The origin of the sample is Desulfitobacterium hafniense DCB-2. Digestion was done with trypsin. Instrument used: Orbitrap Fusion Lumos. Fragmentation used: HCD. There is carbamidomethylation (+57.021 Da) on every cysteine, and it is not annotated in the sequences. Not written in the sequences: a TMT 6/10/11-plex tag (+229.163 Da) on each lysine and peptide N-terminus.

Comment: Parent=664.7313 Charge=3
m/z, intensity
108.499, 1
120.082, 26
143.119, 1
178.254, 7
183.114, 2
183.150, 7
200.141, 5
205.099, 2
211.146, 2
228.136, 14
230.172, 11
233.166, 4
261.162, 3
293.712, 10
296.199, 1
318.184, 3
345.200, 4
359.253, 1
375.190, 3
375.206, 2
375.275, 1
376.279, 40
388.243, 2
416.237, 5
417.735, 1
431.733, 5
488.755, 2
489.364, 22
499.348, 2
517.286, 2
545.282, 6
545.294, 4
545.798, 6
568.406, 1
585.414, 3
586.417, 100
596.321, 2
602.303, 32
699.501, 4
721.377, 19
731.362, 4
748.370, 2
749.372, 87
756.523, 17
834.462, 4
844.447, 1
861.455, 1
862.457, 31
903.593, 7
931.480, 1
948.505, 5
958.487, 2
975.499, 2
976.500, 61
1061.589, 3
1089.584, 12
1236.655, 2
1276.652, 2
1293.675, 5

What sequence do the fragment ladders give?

Precursor m/z 664.7313 at 3+ works out to 1991.172 Da neutral mass.

Start at 19.018 (water plus a proton) and follow the y series from the C-terminus:
y1 376.279: +357.261 = K(+229.16)
y2 489.364: +113.085 = L/I
y3 586.417: +97.053 = P
y4 699.501: +113.084 = L/I
y5 756.523: +57.022 = G
y6 903.593: +147.070 = F
Step from the last y ion to MH+: 1088.59 = a gap (residues unknown)

We read the b series from the N-terminus, starting from a proton (1.007):
b1 345.200: +344.193 = D with the terminal +229.16
b2 416.237: +71.037 = A
b3 545.282: +129.045 = E
b4 602.303: +57.021 = G
b5 749.372: +147.069 = F
b6 862.457: +113.085 = L/I
b7 976.500: +114.043 = N
b8 1089.584: +113.084 = L/I
b9 1236.655: +147.071 = F
b10 1293.675: +57.020 = G

Assigned peptide DAEGFINLFGLPLK, theoretical mass 1991.150 Da. Caveat: nothing in these steps tells L from I.

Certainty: 99%
Interpreted peaks: 120.082 [immonium F]; 183.150 [internal LP-CO]; 200.141 [internal IN-CO]; 205.099 [internal GF]; 211.146 [internal LP]; 228.136 [internal IN]; 230.172 [tag ion]; 233.166 [internal FI-CO]; 261.162 [internal FI]; 293.712 [y3²⁺]; 318.184 [internal GFI]; 345.200 [b1]; 359.253 [y1-NH3]; 375.206 [internal FIN]; 376.279 [y1]; 388.243 [a2]; 416.237 [b2]; 489.364 [y2]; 517.286 [a3]; 545.282 [b3]; 568.406 [y3-H2O]; 586.417 [y3]; 602.303 [b4]; 699.501 [y4]; 721.377 [a5]; 731.362 [b5-H2O]; 749.372 [b5]; 756.523 [y5]; 834.462 [a6]; 844.447 [b6-H2O]; 862.457 [b6]; 903.593 [y6]; 948.505 [a7]; 958.487 [b7-H2O]; 976.500 [b7]; 1061.589 [a8]; 1089.584 [b8]; 1236.655 [b9]; 1276.652 [b10-NH3]; 1293.675 [b10]